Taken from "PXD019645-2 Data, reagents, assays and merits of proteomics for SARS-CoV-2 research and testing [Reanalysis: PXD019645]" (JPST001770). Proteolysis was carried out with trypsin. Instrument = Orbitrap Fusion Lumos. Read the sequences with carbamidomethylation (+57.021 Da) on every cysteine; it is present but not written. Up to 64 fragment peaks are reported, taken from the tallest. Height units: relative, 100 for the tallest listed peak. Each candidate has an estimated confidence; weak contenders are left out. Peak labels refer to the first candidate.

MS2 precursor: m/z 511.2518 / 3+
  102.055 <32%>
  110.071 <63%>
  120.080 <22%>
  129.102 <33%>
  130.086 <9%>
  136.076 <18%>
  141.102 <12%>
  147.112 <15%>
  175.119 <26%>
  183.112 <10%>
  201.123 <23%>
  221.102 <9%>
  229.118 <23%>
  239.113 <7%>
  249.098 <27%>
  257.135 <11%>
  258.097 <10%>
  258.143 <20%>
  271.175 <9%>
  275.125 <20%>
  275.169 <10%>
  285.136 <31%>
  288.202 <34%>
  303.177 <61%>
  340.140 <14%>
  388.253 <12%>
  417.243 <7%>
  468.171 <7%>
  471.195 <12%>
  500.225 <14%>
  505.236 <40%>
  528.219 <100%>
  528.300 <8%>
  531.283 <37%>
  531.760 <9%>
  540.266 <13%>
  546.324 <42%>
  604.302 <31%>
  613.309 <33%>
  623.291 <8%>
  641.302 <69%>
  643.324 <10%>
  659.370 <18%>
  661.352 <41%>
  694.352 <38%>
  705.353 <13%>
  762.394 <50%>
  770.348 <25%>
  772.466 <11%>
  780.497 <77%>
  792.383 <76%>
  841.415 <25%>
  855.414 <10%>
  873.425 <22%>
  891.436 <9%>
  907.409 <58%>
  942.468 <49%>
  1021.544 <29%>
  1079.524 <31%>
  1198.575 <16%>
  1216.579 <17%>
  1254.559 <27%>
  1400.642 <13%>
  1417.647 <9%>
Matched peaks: Imm-E at 102.055; Imm-H at 110.071; Imm-F at 120.080; y1-H2O at 129.102; y1-NH3 at 130.086; y1 at 147.112; a2 at 257.135; y2-NH3 at 258.143; y2 at 275.169; b2 at 285.136; y3 at 388.253; b4 at 471.195; a5 at 500.225; b5 at 528.219; y10 2+ at 531.283; y5 at 546.324; a6 at 613.309; b6-H2O at 623.291; b6 at 641.302; y6 at 661.352; y7 at 762.394; b7 at 770.348; y8-H2O at 873.425; y8 at 891.436
Putative IDs:
* HFADGLETDGTLQK - 99%
Formula: C66H102N18O24
Calculated monoisotopic mass: 1530.7314 Da
Matched intensity: 43%
Stretches of unproven order: H1-F2, A3-D4, G10-T11